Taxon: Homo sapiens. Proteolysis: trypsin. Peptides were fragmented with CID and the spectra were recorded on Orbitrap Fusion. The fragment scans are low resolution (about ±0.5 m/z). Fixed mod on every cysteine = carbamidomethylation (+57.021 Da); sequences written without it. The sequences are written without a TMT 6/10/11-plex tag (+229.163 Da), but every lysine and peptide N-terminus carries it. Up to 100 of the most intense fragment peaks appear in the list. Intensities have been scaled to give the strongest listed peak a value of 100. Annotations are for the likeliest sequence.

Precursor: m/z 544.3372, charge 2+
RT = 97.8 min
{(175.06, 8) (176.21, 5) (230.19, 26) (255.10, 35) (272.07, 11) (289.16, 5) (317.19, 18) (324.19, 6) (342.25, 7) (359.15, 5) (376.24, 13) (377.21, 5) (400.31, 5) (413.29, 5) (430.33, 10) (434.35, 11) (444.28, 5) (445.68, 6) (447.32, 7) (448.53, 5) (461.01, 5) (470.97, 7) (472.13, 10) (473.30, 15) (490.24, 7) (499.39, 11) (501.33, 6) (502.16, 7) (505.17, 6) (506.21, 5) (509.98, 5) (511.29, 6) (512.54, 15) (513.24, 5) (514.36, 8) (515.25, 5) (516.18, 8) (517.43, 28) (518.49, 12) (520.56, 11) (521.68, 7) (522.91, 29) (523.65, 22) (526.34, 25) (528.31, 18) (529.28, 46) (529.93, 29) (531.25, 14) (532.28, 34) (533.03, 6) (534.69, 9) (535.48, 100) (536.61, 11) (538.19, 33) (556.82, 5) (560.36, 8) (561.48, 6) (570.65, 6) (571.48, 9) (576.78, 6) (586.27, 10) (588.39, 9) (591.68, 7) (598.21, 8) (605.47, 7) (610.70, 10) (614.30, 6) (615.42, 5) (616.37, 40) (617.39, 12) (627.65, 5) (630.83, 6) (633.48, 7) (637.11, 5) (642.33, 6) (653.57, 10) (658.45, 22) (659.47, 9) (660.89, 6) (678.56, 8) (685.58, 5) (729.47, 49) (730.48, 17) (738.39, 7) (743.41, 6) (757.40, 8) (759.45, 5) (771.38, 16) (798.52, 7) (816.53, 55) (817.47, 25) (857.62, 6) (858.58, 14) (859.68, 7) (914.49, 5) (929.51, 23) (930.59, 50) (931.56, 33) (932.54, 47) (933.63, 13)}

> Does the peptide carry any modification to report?
No modifications to list.

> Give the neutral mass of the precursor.
Multiplying (m/z − 1.00728) by 2 gives a neutral mass of 1086.660 Da.

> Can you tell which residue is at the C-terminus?
Arginine [R].

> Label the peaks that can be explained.
y1 +R	175.06
y2 +P	272.07
y3 +S	359.15
y5 +VL	571.48
y6 +S	658.45
y7 +L	771.38
b1 +S	317.19
b2 +L	430.33
b3 +S	517.43
b4 +V	616.37
b5 +L	729.47
b6 +S	816.53
y2-NH3	255.10
y3-NH3	342.25
b3-H2O	499.39
b6-H2O	798.52
a1	289.16
a4	588.39
precursor-H2O 2+	535.48
b3 iso1	518.49
b4 iso1	617.39
y6 iso1	659.47
b5 iso1	730.48
b6 iso1	817.47

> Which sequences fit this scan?
SLSVLSPR, probability 99%

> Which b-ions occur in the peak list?
b1, b2, b3, b4, b5 and b6.

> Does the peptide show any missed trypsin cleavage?
Missed cleavages: none.

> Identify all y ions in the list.
y1, y2, y3, y5, y6 and y7.